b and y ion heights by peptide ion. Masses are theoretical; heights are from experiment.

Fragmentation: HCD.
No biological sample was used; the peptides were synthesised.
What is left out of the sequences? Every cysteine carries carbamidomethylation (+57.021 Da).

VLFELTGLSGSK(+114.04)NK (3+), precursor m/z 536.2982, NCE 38
734.379 : 100 <y6>
647.347 : 61 <y5>
904.485 : 40 <y8>
213.160 : 38 <b2>
261.156 : 38 <y2>
1005.532 : 35 <y9>
590.326 : 28 <y4>
503.294 : 25 <y3>
847.463 : 15 <y7>
147.113 : 14 <y1>
1118.616 : 14 <y10>
489.271 : 6 <b4>
760.424 : 6 <b7>
295.666 : 4 <y4^2>
360.228 : 4 <b3>
367.693 : 4 <y6^2>
602.355 : 3 <b5>
1247.659 : 3 <y11>
131.081 : 2 <y2^2>
324.177 : 2 <y5^2>

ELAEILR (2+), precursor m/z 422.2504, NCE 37
601.367 : 100 <y5>
401.287 : 73 <y3>
175.119 : 69 <y1>
530.330 : 54 <y4>
288.203 : 39 <y2>
314.171 : 19 <b3>
243.134 : 12 <b2>
714.451 : 5 <y6>

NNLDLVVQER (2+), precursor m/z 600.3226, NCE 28
229.093 : 100 <b2>
858.468 : 100 <y7>
531.289 : 82 <y4>
630.357 : 65 <y5>
743.441 : 46 <y6>
971.552 : 41 <y8>
342.177 : 37 <b3>
432.220 : 29 <y3>
457.204 : 21 <b4>
304.162 : 9 <y2>
175.119 : 8 <y1>
570.288 : 8 <b5>
669.357 : 5 <b6>
543.301 : 1 <y9^2>
768.425 : 1 <b7>

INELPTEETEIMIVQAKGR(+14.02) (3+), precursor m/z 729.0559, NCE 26
858.453 : 100 <y15^2>
357.177 : 20 <b3>
979.517 : 17 <y17^2>
914.995 : 15 <y16^2>
228.134 : 8 <b2>
1036.538 : 8 <y18^2>
470.261 : 5 <b4>
759.403 : 3 <y13^2>
809.927 : 3 <y14^2>
970.506 : 3 <b17^2>
694.882 : 2 <y12^2>

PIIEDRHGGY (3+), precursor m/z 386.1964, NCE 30
833.354 : 100 <y7>
473.723 : 62 <y8^2>
182.081 : 48 <y1>
211.144 : 35 <b2>
704.311 : 31 <y6>
946.438 : 25 <y8>
530.265 : 20 <y9^2>
417.180 : 16 <y7^2>
239.103 : 14 <y2>
589.284 : 11 <y5>
352.659 : 10 <y6^2>
488.254 : 9 <b9^2>
433.183 : 7 <y4>
459.743 : 7 <b8^2>
324.228 : 6 <b3>
431.233 : 6 <b7^2>
295.146 : 5 <y5^2>
362.703 : 4 <b6^2>
724.399 : 4 <b6>
296.124 : 3 <y3>
453.271 : 3 <b4>

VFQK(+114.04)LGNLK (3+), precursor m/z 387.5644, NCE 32
431.261 : 100 <y4>
544.345 : 76 <y5>
147.113 : 35 <y1>
260.197 : 24 <y2>
786.483 : 22 <y6>
247.144 : 16 <b2>
374.240 : 10 <y3>
375.203 : 6 <b3>
393.745 : 3 <y6^2>
457.775 : 3 <y7^2>
617.341 : 2 <b4>
914.542 : 2 <y7>
531.309 : 1 <y8^2>